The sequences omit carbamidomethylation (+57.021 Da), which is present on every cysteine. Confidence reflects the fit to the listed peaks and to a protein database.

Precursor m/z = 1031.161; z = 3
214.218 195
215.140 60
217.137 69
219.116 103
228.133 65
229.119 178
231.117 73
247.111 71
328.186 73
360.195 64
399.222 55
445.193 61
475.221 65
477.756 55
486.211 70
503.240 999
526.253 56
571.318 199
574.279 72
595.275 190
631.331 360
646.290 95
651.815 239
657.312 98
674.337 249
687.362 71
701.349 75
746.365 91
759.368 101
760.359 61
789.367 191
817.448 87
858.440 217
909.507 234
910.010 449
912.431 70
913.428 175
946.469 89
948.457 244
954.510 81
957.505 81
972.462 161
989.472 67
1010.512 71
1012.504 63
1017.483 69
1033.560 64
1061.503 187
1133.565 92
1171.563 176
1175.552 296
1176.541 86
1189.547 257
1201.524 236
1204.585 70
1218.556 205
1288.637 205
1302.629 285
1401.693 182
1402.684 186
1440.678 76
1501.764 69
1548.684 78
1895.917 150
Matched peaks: none made
Best hit: unassigned
Precursor neutral mass: 3090.461 Da

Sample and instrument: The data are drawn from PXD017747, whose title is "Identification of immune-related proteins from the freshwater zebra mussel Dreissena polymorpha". The specimen is from Dreissena polymorpha. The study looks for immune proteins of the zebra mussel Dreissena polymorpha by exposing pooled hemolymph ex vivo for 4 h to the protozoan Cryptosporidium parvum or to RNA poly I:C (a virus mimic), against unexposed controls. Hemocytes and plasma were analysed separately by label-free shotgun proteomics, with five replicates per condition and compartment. Proteolysis: trypsin. What were the spectra measured on? Q Exactive HF.